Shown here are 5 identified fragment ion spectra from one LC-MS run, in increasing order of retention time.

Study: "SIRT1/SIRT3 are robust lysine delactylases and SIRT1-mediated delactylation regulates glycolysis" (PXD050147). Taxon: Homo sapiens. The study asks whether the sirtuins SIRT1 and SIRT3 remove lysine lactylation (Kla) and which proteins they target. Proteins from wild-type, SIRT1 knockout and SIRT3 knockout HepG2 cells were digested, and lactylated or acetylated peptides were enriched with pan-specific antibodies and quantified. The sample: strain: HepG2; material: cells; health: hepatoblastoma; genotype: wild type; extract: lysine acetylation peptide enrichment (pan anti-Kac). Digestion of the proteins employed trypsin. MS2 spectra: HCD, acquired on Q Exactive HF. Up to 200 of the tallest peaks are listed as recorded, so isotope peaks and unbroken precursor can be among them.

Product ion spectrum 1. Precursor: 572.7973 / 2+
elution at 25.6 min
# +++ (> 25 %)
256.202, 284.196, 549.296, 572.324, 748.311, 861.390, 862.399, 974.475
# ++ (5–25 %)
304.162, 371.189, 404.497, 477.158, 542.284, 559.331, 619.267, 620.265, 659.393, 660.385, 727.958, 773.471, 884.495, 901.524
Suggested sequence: K[Acetyl]LLEGEEER
Probability: 0.99
Lower-ranked matches: none close
Mass error: +2.5 ppm | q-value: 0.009
Peak identities: 304.16 is y2 +ER, 619.27 is y5 +GEE, 748.31 is y6 +E, 861.39 is y7 +L, 974.48 is y8 +L, 284.20 is b2 +K[Acetyl]L, 256.20 is a2, 620.27 is y5+i, 862.40 is y7+i

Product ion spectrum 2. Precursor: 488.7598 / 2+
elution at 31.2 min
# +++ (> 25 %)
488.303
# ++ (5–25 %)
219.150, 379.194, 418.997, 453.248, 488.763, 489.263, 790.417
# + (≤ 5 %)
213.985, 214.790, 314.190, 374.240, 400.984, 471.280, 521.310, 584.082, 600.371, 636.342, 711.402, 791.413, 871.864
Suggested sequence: SVGPDFGK[Acetyl]K
Probability: 0.95
Lower-ranked matches: SVGPDFGKK[Acetyl] - 0.05
The doubt is over which residue is modified.
Mass error: +2.6 ppm | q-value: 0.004 | Organism: Homo sapiens
Peak identities, assuming the first: 374.24 is y3 +GK[Acetyl]K, 521.31 is y4 +F, 636.34 is y5 +D, 790.42 is y7 +GP, 791.41 is y7+i

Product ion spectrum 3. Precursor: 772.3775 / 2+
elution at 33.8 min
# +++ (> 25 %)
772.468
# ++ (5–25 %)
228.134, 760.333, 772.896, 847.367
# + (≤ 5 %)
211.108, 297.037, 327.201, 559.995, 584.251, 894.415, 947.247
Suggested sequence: GK[Acetyl]VEQLSPEEEEK
Probability: 0.85
Lower-ranked matches: [Acetyl]-GKVEQLSPEEEEK - 0.05
The doubt is over which residue is modified.
Mass error: -0.6 ppm | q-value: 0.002 | Organism: Homo sapiens
Peak identities, assuming the first: 760.33 is y6, 847.37 is y7 +S, 228.13 is b2 +GK[Acetyl], 327.20 is b3 +V, 211.11 is b2-NH3

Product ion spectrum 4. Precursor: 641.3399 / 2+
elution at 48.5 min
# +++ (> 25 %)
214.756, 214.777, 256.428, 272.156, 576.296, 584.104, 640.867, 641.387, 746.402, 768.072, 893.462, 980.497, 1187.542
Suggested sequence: TSLSFK[Acetyl]SDQVK
Probability: 0.90
Lower-ranked matches: none close
Mass error: +3.1 ppm | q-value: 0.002 | Organism: Homo sapiens
Peak identities: 576.30 is y5, 746.40 is y6 +K[Acetyl], 893.46 is y7 +F, 980.50 is y8 +S

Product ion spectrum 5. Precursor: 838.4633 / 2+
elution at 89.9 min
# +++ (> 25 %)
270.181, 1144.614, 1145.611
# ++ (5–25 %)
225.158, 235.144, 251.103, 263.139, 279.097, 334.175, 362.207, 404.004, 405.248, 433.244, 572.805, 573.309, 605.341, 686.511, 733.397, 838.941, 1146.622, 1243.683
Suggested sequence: VAVYVPGSK[Acetyl]GAPSFVR
Probability: 0.90
Lower-ranked matches: none close
Mass error: +1.6 ppm | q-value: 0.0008 | Organism: Homo sapiens
Peak identities: 605.34 is y5, 733.40 is y7 +GA, 1144.61 is y11, 572.81 is y11^2, 1243.68 is y12 +V, 270.18 is b3 +VAV, 433.24 is b4 +Y, 405.25 is a4, 235.14 is VY-CO internal, 263.14 is VY internal, 334.18 is AVY internal, 362.21 is VYV internal, 573.31 is y11^2+i, 1145.61 is y11+i, 1146.62 is y11+2i